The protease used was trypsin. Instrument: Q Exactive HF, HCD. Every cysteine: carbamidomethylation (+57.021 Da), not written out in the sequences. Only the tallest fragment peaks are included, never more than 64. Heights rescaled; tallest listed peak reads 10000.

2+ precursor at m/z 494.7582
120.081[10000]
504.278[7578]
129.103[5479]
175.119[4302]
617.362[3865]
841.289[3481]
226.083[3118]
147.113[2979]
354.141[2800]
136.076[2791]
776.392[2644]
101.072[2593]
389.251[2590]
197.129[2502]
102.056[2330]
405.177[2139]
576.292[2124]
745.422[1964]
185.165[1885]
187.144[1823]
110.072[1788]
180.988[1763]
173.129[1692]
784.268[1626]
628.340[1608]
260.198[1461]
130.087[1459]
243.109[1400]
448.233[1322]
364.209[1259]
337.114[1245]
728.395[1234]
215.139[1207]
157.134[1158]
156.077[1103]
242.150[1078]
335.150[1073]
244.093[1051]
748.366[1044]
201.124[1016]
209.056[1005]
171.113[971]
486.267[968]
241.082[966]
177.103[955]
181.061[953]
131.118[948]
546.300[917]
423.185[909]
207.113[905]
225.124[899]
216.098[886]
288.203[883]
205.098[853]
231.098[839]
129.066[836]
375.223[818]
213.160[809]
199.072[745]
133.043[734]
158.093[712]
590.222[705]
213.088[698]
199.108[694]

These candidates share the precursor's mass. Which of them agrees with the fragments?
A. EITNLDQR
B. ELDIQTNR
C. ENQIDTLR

C, that is, ENQIDTLR.

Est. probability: 99%
Fragment ions: 175.119 = y1, 288.203 = y2, 389.251 = y3, 504.278 = y4, 617.362 = y5, 745.422 = y6, 244.093 = b2, 158.093 = y1-NH3, 486.267 = y4-H2O, 728.395 = y6-NH3, 364.209 = y6-H2O++, 226.083 = b2-H2O, 354.141 = b3-H2O, 102.056 = a1, 216.098 = a2, 101.072 = immonium Q